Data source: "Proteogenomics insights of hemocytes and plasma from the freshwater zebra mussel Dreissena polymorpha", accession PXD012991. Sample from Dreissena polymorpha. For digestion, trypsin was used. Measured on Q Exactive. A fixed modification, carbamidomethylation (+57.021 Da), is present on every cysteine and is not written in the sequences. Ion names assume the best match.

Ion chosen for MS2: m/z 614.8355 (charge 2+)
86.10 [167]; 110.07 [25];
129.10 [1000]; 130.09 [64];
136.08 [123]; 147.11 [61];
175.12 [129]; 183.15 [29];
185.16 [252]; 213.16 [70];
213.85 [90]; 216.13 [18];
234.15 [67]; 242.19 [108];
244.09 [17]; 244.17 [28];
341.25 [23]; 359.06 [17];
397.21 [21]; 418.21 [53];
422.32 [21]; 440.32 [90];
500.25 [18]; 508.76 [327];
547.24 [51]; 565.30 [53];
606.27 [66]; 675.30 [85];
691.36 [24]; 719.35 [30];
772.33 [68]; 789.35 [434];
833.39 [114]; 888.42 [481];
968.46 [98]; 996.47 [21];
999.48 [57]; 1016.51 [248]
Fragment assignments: 175.12 (y1 +R), 418.21 (y3 +NE), 547.24 (y4 +E), 675.30 (y5 +Q), 789.35 (y6 +N), 888.42 (y7 +V), 1016.51 (y8 +K), 508.76 (y8(2+)), 565.30 (y9(2+) +L), 213.16 (b2 +VL), 341.25 (b3 +K), 440.32 (b4 +V), 772.33 (y6-17), 999.48 (y8-17), 500.25 (y8-17(2+)), 422.32 (b4-18), 185.16 (a2), 242.19 (int. LK), 244.09 (int. EN), 86.10 (Imm-L/I)
Peptide matches:
- VLKVNQENER | 99%
Modifications: none
Monoisotopic mass: 1227.6571 Da
Matched intensity: 59%
Protein match: F-actin cross-linking protein (DPMN_090261, A0A9D4KXE1)
Protein positions: 264-273
Species: Dreissena polymorpha
Observed mass: 1227.656 Da